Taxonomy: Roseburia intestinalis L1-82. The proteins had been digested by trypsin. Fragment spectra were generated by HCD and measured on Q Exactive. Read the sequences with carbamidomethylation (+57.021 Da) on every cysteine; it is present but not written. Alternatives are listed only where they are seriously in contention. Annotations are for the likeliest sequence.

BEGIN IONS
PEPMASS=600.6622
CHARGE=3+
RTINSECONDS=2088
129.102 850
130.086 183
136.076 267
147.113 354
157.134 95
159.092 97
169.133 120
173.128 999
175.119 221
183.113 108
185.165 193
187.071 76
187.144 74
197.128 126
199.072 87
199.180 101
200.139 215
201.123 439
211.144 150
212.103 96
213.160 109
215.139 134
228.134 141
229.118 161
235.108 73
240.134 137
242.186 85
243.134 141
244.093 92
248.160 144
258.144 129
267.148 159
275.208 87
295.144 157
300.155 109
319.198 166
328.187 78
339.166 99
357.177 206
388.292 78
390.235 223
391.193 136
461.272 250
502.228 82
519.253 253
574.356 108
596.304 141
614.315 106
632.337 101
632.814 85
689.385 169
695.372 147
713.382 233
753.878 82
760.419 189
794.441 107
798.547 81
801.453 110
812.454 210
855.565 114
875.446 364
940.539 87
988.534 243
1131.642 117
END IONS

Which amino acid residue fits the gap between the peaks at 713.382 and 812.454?
For a gap of 99.072, the match is valine (V), with residue mass 99.068.

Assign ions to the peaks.
129.102 is y1-H2O+, 875.446 is y9+, 147.113 is y1+, 461.272 is y5+, 988.534 is y10+, 713.382 is b6+, 390.235 is y4+, 812.454 is b7+, 357.177 is internal ENL, 760.419 is y8+, 130.086 is y1-NH3+, 689.385 is y7+, 319.198 is y3+, 695.372 is b6-H2O+, 248.160 is y2+, 596.304 is b5-H2O+, 240.134 is b2-H2O+, 258.144 is b2+, 300.155 is internal LDA, 574.356 is y6+, 794.441 is b7-H2O+, 614.315 is b5+, 339.166 is internal ENL-H2O, 328.187 is internal VLD

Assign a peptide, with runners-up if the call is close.
EKENLVVLDADLAAATK
Probability correct: 99%

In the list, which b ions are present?
b2, b5, b6 and b7.

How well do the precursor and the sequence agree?
The mass error is -1.6 ppm, as the calculated m/z is 600.6632.

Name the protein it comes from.
1-deoxy-D-xylulose-5-phosphate synthase (dxs_2, A0AAQ2Z6S1), residues 23 to 39; number of other genes with the same peptide: 1.